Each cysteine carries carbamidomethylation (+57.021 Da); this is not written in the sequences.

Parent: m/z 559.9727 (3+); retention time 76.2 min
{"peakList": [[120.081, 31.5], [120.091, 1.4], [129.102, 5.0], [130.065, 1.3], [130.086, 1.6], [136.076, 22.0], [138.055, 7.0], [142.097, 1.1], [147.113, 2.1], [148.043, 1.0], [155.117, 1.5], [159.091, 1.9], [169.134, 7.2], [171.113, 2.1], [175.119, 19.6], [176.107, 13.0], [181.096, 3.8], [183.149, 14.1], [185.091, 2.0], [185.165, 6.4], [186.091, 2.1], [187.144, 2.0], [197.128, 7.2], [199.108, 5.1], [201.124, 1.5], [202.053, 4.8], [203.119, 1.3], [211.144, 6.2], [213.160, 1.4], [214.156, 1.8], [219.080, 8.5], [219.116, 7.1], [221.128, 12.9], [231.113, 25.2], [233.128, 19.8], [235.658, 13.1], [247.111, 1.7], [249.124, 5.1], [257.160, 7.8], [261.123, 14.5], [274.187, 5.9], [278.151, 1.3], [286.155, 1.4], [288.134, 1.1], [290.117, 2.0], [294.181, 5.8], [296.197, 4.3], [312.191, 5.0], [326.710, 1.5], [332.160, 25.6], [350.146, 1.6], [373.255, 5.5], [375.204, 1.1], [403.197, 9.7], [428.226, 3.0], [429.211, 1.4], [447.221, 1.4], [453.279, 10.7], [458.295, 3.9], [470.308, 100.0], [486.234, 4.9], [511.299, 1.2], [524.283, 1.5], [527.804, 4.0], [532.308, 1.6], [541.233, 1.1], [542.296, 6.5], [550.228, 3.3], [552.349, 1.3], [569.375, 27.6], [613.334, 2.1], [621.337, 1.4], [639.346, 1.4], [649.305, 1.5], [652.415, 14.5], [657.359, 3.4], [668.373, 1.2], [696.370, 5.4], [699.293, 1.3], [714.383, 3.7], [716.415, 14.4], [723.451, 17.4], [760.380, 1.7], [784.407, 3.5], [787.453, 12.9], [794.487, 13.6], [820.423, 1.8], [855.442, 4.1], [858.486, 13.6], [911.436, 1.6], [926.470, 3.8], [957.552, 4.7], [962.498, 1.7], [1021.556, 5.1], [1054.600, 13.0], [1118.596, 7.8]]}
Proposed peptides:
- FTTPLPYAAM[Oxidation]VPVVR | near certain, 99%
Modifications: oxidation on M10
Calculated monoisotopic mass: 1676.8960 Da
Precursor error: +0.2 ppm
Share of listed intensity explained: 83%
Backbone bonds with an ion: 12 of 14
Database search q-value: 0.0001
Protein match: Reelin (DPMN_004902, A0A9D4RW06)
Taxon: Dreissena polymorpha
Observed mass: 1676.896 Da
Stretches of unproven order: F1-T2, T3-P4
Ion assignments: 470.308: y4, 120.081: immonium F, 569.375: y5, 332.160: b3-H2O, 231.113: b2-H2O, 136.076: immonium Y, 233.128: PY-CO internal, 175.119: y1, 723.451: y7-CH4SO, 652.415: y6-CH4SO, 261.123: PY internal, 716.415: y6, 183.149: PL-CO internal, 858.486: y8, 794.487: y8-CH4SO, 235.658: y4++, 1054.600: y10-CH4SO, 787.453: y7, 221.128: a2, 453.279: y4-NH3, 403.197: PYAA internal, 219.080: AM[Oxidation] internal, 1118.596: y10, 257.160: y2-NH3, 169.134: VP-CO internal, 197.128: VP internal, 219.116: M[Oxidation]V-CO internal, 542.296: b5-H2O, 211.144: PL internal, 274.187: y2, 294.181: TPL-H2O internal, 373.255: y3, 199.108: TP internal, 249.124: b2, 1021.556: y9, 312.191: TPL internal, 957.552: y9-CH4SO, 296.197: VPV internal, 181.096: TP-H2O internal, 657.359: b6, 550.228: PYAAM[Oxidation] internal, 171.113: TP-CO internal, 613.334: PLPYAA internal, 290.117: AAM[Oxidation] internal, 820.423: b7, 247.111: M[Oxidation]V internal, 962.498: b9, 649.305: PYAAM[Oxidation]V internal, 447.221: b4, 429.211: b4-H2O, 639.346: b6-H2O, 552.349: y5-NH3

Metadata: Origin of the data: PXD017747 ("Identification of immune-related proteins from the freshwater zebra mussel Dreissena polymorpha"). The analysed material came from Dreissena polymorpha. Cleavage enzyme: trypsin. Which instrument? Q Exactive HF.